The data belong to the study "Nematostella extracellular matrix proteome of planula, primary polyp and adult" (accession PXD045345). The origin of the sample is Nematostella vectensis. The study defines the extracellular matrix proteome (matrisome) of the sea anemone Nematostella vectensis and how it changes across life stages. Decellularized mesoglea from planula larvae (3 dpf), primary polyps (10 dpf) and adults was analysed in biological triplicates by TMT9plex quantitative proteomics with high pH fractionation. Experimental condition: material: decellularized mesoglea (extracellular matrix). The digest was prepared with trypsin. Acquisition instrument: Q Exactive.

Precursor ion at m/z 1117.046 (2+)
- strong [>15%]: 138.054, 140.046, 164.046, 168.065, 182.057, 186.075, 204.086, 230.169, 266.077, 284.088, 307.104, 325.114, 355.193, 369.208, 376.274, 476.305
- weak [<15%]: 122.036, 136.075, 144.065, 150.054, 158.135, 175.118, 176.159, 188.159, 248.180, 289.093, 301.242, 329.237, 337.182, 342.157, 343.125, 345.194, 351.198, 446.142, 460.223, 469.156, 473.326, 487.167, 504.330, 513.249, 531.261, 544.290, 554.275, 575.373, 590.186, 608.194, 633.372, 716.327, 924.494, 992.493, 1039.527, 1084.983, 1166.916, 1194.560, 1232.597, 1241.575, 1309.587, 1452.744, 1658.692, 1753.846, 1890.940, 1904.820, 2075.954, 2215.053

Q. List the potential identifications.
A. [TMT6plex]-VFVC[Carbamidomethyl]QESDDYQEQK[TMT6plex] [confident]

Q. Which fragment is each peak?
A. y1 at 376.274, y2 at 504.330, y3 at 633.372, y5 at 924.494, y6 at 1039.527, y8 at 1241.575, y11 at 1658.692, y13 at 1904.820, b1 at 329.237, b2 at 476.305, b3 at 575.373, b6 at 992.493, b8 at 1194.560, b9 at 1309.587, a1 at 301.242, Y immonium at 136.075, whole tag at 230.169

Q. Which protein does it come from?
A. Uncharacterized protein (NEMVEDRAFT_v1g240749, A7RUA4), residues 113 to 126.

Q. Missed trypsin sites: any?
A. Zero.